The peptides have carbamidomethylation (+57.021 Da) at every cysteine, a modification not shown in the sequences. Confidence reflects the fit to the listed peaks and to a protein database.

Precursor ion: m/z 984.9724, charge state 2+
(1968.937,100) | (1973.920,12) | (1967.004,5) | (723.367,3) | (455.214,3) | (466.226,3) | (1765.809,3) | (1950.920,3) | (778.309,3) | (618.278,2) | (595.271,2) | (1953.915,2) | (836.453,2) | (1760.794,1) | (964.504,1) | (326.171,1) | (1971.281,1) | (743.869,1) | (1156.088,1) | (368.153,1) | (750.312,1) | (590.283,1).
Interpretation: PIDEYCVQQLKEFDGK - fairly high
Molecular formula: C87H133N21O29S
Monoisotopic mass: 1967.9299 Da
Precursor error: +0.2 ppm
Share of listed intensity explained: 82%
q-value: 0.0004
Specificity: one end was not made by the enzyme
Labelled peaks:
326.171,b3
455.214,b4
466.226,y4
590.283,a5
595.271,y5
618.278,b5
723.367,y6
750.312,a6
778.309,b6
836.453,y7
964.504,y8
1765.809,b14
1968.937,p

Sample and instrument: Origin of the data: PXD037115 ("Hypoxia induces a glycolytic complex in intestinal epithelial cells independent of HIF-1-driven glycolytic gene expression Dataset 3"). The specimen is from Homo sapiens. The protein sample was treated with trypsin for digestion. Source instrument: Q Exactive. Charge deconvolution was applied to those fragments whose charge was readable.